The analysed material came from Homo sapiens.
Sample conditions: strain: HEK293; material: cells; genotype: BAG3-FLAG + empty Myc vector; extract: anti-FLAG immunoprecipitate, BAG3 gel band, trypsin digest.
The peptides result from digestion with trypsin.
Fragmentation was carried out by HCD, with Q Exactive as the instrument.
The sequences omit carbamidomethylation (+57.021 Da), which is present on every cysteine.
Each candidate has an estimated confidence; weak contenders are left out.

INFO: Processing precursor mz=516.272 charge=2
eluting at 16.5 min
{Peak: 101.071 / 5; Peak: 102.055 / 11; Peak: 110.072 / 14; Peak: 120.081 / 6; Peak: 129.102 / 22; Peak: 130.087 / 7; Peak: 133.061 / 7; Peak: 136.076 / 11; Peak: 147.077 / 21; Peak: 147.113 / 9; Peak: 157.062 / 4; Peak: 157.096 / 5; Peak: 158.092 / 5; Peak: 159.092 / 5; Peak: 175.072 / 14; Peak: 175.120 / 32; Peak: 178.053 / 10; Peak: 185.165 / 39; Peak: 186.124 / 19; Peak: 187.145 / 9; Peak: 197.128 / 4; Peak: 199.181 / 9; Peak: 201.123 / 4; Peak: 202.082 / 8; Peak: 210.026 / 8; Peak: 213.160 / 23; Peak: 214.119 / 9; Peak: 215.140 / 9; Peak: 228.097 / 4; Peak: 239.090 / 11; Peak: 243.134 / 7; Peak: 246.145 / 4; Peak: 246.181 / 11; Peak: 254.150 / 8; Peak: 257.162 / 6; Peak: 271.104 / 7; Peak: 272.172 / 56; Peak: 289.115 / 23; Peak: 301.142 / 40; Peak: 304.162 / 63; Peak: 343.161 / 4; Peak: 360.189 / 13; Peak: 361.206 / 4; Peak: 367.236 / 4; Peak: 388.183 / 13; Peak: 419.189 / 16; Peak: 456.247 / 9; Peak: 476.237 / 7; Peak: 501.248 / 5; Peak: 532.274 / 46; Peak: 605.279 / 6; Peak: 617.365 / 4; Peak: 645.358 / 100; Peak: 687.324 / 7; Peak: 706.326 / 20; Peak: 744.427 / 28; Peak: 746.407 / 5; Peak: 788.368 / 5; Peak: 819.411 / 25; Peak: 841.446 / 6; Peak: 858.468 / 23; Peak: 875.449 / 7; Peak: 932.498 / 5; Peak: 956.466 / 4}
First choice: GVEEEVLTR (highly likely)
Modified residues: none; Elemental formula: C43H74N12O17; Monoisotopic mass: 1030.5295 Da; Bond coverage: 4 of 8; Species: Homo sapiens; Order not shown by the fragments: G1-V2, E5-T8
Matched peaks: 175.12 is y1 +R, 617.37 is y5, 746.41 is y6 +E, 875.45 is y7 +E, 157.10 is b2 +GV, 158.09 is y1-NH3, 129.10 is a2, 102.06 is imm E